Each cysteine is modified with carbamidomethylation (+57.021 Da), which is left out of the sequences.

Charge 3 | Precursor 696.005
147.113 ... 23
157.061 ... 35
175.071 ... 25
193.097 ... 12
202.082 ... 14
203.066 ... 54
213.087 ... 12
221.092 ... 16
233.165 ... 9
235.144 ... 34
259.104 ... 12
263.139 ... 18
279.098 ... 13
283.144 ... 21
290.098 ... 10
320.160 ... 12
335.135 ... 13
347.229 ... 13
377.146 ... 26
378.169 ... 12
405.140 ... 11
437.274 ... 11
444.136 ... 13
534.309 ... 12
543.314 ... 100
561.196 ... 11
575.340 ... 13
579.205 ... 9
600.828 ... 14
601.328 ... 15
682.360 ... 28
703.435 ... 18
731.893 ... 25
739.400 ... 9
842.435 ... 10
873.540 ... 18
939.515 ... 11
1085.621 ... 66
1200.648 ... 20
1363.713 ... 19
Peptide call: SDSNGYVYDPDGIKLDTVK
P(correct): 99%
Modifications: none | Molecular formula: C91H140N22O34 | Calculated monoisotopic mass: 2084.9902 Da | Intensity explained: 81% | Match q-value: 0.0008 | Organism: Acetivibrio thermocellus | Termini: one end was not made by the enzyme | Order taken from the database: S1-D2, N4-Y6, P10-D11, G12-I13, L15-D16, T17-V18
Labelled peaks: 543.31 = y10^2+; 1085.62 = y10; 203.07 = b2; 235.14 = internal YV-CO; 682.36 = y12^2+; 731.89 = y13^2+; 175.07 = a2; 147.11 = y1; 1200.65 = y11; 1363.71 = y12; 873.54 = y8; 703.44 = y6; 263.14 = internal YV; 221.09 = internal GY; 601.33 = y11^2+ M+1; 600.83 = y11^2+; 202.08 = internal SN; 347.23 = y3; 335.14 = internal NGY; 279.10 = internal YD; 444.14 = b5-NH3; 575.34 = y5; 259.10 = internal SNG; 213.09 = internal DP; 320.16 = internal GYV; 534.31 = y10-H2O^2+; 378.17 = internal VYD; 193.10 = internal GY-CO; 437.27 = y8^2+; 290.10 = b3

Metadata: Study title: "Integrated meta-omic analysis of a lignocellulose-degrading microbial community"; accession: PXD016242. The proteins had been digested by trypsin. MS instrument: Q Exactive | fragmentation: HCD.